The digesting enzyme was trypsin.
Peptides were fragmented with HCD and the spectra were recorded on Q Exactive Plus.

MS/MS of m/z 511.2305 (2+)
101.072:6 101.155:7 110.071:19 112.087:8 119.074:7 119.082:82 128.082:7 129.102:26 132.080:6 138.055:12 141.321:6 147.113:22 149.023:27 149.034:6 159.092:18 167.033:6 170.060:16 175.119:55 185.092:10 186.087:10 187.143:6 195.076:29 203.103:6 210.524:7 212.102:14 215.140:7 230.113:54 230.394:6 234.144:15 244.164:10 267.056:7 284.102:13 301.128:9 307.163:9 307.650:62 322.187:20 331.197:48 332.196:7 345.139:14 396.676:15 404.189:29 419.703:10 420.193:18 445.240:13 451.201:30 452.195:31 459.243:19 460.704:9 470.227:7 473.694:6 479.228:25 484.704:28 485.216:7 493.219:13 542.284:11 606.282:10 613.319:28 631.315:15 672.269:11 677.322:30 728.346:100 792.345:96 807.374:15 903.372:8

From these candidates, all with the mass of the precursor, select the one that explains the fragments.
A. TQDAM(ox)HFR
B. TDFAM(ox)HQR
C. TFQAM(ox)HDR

It's A: TQDAM(ox)HFR. Compare the matched b and y ions: 10 for A, 2 for B and 2 for C.

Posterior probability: 99%
Peak assignments: 101.072 = Q immonium, 110.071 = H immonium, 112.087 = R-NH3 immonium, 175.119 = y1+, 212.102 = b2-H2O+, 230.113 = b2+, 322.187 = y2+, 345.139 = b3+, 396.676 = y6++, 452.195 = y7-NH3++, 459.243 = y3+, 460.704 = y7++, 479.228 = p-CH4SO++, 542.284 = y4-CH4SO+, 606.282 = y4+, 613.319 = y5-CH4SO+, 677.322 = y5+, 728.346 = y6-CH4SO+, 792.345 = y6+, 903.372 = y7-NH3+